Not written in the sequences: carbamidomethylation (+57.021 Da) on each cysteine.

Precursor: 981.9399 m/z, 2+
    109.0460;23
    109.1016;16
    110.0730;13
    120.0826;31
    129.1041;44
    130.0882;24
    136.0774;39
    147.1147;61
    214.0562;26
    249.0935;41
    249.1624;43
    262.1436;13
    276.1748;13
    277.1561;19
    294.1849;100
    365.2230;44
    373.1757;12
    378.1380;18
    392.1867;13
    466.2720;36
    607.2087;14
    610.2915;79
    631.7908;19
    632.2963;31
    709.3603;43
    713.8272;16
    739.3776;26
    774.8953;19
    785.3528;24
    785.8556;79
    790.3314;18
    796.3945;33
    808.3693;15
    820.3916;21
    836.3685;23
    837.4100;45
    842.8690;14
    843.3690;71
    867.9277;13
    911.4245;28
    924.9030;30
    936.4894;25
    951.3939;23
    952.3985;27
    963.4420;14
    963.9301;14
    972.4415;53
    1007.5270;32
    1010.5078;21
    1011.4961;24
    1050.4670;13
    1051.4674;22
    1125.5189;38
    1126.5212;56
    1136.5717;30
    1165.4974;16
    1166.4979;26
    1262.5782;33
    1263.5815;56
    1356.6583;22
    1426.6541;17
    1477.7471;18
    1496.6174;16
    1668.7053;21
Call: TM[Oxidation]ENDGYEAVQVGYQDK (0.99)
Precursor error: +17.3 ppm
Bond coverage: 10 of 16
Neutral mass: 1961.865 Da
Stretches of unproven order: T1-M2, N4-D5, G6-Y7, V10-Q11, G13-Q15
What each peak is: 129.1041 y1-H2O; 130.0882 y1-NH3; 136.0774 Y immonium; 147.1147 y1; 249.0935 b2; 262.1436 y2; 373.1757 y3-NH3; 378.1380 b3; 607.2087 b5; 610.2915 y5; 709.3603 y6; 820.3916 y7-NH3; 936.4894 y8; 1007.5270 y9; 1136.5717 y10; 1356.6583 y12

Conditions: Proteolysis: trypsin. The mass spectrometer used was Q Exactive HF-X, with HCD as the fragmentation method.